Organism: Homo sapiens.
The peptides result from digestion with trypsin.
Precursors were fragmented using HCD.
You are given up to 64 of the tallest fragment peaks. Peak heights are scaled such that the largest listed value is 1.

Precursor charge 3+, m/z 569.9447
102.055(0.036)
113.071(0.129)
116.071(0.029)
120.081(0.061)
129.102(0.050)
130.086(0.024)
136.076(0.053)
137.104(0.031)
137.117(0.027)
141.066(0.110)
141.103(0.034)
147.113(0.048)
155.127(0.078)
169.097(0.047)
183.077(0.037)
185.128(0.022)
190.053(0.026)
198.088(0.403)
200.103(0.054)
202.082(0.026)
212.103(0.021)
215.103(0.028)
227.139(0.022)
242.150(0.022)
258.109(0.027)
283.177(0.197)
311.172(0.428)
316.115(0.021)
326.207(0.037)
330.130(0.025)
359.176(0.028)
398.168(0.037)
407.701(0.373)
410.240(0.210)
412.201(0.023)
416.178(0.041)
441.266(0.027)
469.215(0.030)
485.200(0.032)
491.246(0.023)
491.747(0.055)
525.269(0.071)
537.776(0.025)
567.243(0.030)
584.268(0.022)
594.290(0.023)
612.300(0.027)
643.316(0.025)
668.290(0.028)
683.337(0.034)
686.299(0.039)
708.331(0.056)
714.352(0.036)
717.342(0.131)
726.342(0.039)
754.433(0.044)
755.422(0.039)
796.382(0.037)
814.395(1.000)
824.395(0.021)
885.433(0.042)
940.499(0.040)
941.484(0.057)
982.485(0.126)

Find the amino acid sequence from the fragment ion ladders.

For precursor m/z 569.9447 and charge 3+: neutral mass 1706.812 Da.

Beginning at water plus a proton (19.018), read the y ions from the C-terminus:
y1 147.113: +128.095 = K
y? 491.246: +344.133 = a stretch of undetermined residues
y? 717.342: +226.096 = tentatively E + P, order unknown
y? 814.395: +97.053 = P
y? 885.433: +71.038 = A
y? 982.485: +97.052 = P
Taking the last y ion from MH+ leaves 725.33 = a stretch of undetermined residues

b series read N-terminus first; origin at a proton (1.007):
b1 141.066: +140.059 = P with the terminal +43.01
b2 198.088: +57.022 = G
b3 311.172: +113.084 = L/I
b4 410.240: +99.068 = V
b5 525.269: +115.029 = D
b6 612.300: +87.031 = S
b7 726.342: +114.042 = N

Combined: (+43.01)-PGLVDSNPAP[226.096 Da][344.133 Da]K. These steps give only the mass of each gap. Any L could be I.

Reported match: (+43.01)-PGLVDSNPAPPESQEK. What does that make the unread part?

226.096 = PE (calculated 226.095)
344.133 = SQE (calculated 344.133)
Total: 1706.811 Da calculated, 1706.812 Da from the precursor.

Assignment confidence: firm
Interpreted peaks: 102.06 E immonium, 113.07 a1, 129.10 y1-H2O, 130.09 y1-NH3, 141.07 b1, 141.10 int(PA-CO), 147.11 y1, 169.10 int(PA), 198.09 b2, 202.08 int(SN), 212.10 int(NP), 215.10 int(VD), 258.11 int(QE), 283.18 a3, 311.17 b3, 359.18 y6²⁺, 407.70 y7²⁺, 410.24 b4, 416.18 int(VDSN), 491.25 y4, 491.75 y9²⁺, 525.27 b5, 594.29 b6-H2O, 612.30 b6, 668.29 int(PPESQE), 708.33 b7-H2O, 717.34 y6, 726.34 b7, 796.38 y7-H2O, 814.40 y7, 885.43 y8, 982.49 y9